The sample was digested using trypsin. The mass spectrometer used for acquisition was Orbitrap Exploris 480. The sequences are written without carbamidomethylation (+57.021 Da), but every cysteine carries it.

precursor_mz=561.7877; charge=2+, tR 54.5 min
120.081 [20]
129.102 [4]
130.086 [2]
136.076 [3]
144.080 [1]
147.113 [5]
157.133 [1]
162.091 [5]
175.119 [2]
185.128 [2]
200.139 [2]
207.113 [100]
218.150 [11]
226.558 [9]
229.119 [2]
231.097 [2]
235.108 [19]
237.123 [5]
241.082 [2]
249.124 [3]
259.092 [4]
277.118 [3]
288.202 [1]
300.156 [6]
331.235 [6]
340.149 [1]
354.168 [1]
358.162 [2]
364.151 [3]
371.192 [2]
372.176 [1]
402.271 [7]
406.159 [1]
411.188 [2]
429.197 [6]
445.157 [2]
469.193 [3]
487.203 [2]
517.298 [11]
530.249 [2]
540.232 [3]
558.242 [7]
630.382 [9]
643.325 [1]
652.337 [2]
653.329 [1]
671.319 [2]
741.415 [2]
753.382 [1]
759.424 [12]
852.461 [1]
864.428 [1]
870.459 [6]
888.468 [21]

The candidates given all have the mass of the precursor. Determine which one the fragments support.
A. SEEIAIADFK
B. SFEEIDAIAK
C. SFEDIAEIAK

B - SFEEIDAIAK.

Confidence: very high
Ions assigned: 120.081 [imm(F)], 129.102 [y1-H2O+], 130.086 [y1-NH3+], 147.113 [y1+], 157.133 [AI-CO internal], 185.128 [AI internal], 200.139 [y2-H2O+], 207.113 [a2+], 218.150 [y2+], 229.119 [ID internal], 231.097 [EE-CO internal], 235.108 [b2+], 241.082 [EE-H2O internal], 249.124 [FE-CO internal], 259.092 [EE internal], 277.118 [FE internal], 300.156 [IDA internal], 331.235 [y3+], 340.149 [EID-H2O internal], 354.168 [EEI-H2O internal], 358.162 [EID internal], 364.151 [b3+], 371.192 [DAIA internal], 372.176 [EEI internal], 402.271 [y4+], 406.159 [FEE internal], 429.197 [EIDA internal], 487.203 [EEID internal], 517.298 [y5+], 630.382 [y6+], 741.415 [y7-H2O+], 759.424 [y7+], 870.459 [y8-H2O+], 888.468 [y8+]